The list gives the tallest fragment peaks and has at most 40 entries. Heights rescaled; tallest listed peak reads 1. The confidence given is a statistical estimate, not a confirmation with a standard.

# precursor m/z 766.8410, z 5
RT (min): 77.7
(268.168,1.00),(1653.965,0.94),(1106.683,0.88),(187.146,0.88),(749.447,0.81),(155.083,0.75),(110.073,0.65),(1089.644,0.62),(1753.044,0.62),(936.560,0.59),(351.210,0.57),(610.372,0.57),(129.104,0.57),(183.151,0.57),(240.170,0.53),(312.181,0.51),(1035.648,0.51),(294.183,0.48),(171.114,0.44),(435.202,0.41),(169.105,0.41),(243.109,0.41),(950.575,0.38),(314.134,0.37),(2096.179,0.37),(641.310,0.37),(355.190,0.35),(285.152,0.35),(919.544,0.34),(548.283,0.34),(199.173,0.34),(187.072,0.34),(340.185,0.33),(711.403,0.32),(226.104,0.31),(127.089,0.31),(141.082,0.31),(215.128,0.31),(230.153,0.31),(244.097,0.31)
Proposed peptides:
1. ILGPITIGEGSAIGANAVVTKDVPAEHIAVGIPAVARPR (toss-up)
Neutral mass: 3829.169 Da
Interpreted peaks:
* 268.168 = int(LGP)
* 1653.965 = y16
* 1106.683 = y11
* 749.447 = y7-NH3
* 110.073 = imm H
* 1089.644 = y11-NH3
* 1753.044 = y17
* 1035.648 = y10
* 435.202 = int(PAEH)
* 243.109 = int(GAN)
* 919.544 = y9-NH3
* 548.283 = int(PAEHI)

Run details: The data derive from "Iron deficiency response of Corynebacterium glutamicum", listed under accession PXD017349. The sample was taken from Corynebacterium glutamicum ATCC 13032. Experimental condition: strain: ATCC 13032; genotype: wild type; material: cells; medium: glucose minimal medium; time: late exponential phase; treatment: regular iron; dose: 36 µM iron. Proteolytic enzyme: trypsin. Data were collected on TripleTOF 6600.